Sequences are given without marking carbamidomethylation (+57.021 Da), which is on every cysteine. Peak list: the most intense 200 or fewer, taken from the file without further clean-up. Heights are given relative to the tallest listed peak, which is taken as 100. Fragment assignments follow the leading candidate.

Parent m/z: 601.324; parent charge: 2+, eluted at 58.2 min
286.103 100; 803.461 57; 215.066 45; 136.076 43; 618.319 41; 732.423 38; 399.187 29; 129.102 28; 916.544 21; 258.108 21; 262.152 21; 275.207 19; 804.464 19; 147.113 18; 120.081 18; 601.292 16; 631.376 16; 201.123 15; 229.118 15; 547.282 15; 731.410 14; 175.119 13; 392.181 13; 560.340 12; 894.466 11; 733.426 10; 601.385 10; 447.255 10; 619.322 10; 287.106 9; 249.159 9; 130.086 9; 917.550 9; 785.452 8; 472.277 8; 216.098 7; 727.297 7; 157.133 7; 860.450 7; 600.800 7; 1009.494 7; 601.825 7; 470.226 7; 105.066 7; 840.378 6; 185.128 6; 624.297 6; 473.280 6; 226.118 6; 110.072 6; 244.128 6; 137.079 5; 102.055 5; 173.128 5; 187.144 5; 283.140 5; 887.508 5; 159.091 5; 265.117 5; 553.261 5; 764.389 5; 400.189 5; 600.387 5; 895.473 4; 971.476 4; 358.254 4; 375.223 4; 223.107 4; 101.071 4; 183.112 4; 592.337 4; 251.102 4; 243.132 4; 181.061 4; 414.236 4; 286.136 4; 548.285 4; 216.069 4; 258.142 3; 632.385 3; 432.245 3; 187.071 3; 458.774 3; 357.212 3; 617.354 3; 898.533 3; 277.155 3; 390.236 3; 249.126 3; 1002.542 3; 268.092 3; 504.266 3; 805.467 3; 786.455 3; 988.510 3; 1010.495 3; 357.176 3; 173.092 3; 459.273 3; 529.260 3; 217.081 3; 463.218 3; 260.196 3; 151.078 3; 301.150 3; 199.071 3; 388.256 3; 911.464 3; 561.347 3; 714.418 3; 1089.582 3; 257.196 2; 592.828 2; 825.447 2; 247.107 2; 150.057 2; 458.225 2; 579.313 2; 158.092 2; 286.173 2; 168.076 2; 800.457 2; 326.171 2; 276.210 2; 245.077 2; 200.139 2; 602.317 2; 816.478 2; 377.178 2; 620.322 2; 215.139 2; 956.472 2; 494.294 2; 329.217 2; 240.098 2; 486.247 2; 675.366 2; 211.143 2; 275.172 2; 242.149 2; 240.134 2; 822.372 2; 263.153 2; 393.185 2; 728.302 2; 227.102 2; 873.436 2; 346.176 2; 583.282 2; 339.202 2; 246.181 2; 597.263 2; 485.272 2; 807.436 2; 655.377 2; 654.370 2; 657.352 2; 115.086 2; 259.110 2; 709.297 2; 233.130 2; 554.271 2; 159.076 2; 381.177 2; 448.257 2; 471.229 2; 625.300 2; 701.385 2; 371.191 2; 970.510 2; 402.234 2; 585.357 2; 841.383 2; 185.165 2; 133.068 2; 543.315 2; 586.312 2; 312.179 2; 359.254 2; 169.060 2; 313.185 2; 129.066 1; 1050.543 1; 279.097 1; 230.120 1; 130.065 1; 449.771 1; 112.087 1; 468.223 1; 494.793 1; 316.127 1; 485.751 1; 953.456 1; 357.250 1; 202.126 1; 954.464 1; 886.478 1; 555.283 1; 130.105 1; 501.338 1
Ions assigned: [(286.103, "b3"), (803.461, "y8"), (215.066, "b2"), (732.423, "y7"), (399.187, "b4"), (129.102, "y1-H2O"), (916.544, "y9"), (258.108, "a3"), (275.207, "y2"), (804.464, "y8 M+1"), (147.113, "y1"), (631.376, "y6"), (560.340, "y5"), (733.426, "y7 M+1"), (447.255, "y4"), (287.106, "b3 M+1"), (130.086, "y1-NH3"), (917.550, "y9 M+1"), (785.452, "y8-H2O"), (157.133, "int AL-CO"), (470.226, "b5"), (185.128, "int AL"), (624.297, "b7-H2O"), (244.128, "int DK"), (553.261, "b6-H2O"), (400.189, "b4 M+1"), (414.236, "int LGDK"), (216.069, "b2 M+1"), (632.385, "y6 M+1"), (187.071, "a2"), (458.774, "y9++"), (357.212, "int ALAT"), (898.533, "y9-H2O"), (390.236, "y3"), (268.092, "b3-H2O"), (805.467, "y8 M+2"), (786.455, "y8-H2O M+1"), (357.176, "int ALGD"), (173.092, "int AT"), (459.273, "y9++ M+1"), (301.150, "int GDK"), (561.347, "y5 M+1"), (714.418, "y7-H2O"), (257.196, "y2-H2O"), (276.210, "y2 M+1"), (494.294, "y10++"), (242.149, "int ALG"), (259.110, "a3 M+1"), (381.177, "b4-H2O"), (448.257, "y4 M+1"), (471.229, "b5 M+1"), (625.300, "b7-H2O M+1"), (371.191, "a4"), (402.234, "y8++"), (543.315, "y5-NH3"), (449.771, "y9-H2O++"), (494.793, "y10++ M+1"), (130.105, "y1-H2O M+1")]
Sequence: (+27.99)-DAALATALGDKK
Estimated probability: 85%
Other candidates: none in contention
Modifications: formylation on the N-terminus
Chemical formula: C51H88N14O19
Calculated mass: 1200.6350 Da
Share of listed intensity explained: 49%
Bonds covered: 10 of 11
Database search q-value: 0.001
Protein match: Lamin-B1 (LMNB1, P20700)
Protein's organism: Homo sapiens
Precursor neutral mass: 1200.633 Da
Order not shown by the fragments: D1-A2

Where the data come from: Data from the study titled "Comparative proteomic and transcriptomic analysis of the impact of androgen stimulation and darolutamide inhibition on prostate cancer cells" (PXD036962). This one is from Homo sapiens. The sample: strain: VCaP; material: prostate cancer cell line. The peptides come from proteins digested with trypsin. Instrument: Q Exactive Plus, HCD.